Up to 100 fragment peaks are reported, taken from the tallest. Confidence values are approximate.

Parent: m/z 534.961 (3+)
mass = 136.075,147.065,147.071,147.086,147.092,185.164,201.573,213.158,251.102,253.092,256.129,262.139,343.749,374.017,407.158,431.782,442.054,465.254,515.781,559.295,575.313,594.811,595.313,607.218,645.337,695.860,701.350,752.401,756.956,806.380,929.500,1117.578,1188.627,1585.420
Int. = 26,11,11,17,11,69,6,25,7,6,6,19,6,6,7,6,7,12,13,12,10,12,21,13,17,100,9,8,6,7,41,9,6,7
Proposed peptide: VITTASTPEKAELSR (0.99)
Elemental formula: C68H119N19O25; Matched intensity: 61%; Bond coverage: 8 of 14; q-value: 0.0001; Observed mass: 1601.861 Da
Peak identities:
- a2+, 185.164
- b2+, 213.158
- y8++, 465.254
- y9++, 515.781
- y10++, 559.295
- y5+, 575.313
- y11++, 594.811
- y12++, 645.337
- y13++, 695.860
- y14++, 752.401
- y8+, 929.500
- y10+, 1117.578
- y11+, 1188.627

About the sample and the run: This sample is of Mycolicibacterium smegmatis origin. Experimental condition: material: cells; genotype: ApeB-FLAG; treatment: anhydrotetracycline induction; dose: 10 ng/mL anhydrotetracycline; time: stationary phase (24 h); medium: Middlebrook 7H9 with 0.2% glycerol and 0.05% Tween 80; extract: anti-FLAG immunoprecipitation eluate. Enzymatic digestion was performed using trypsin. How were the spectra acquired? On Orbitrap Fusion Lumos, using HCD.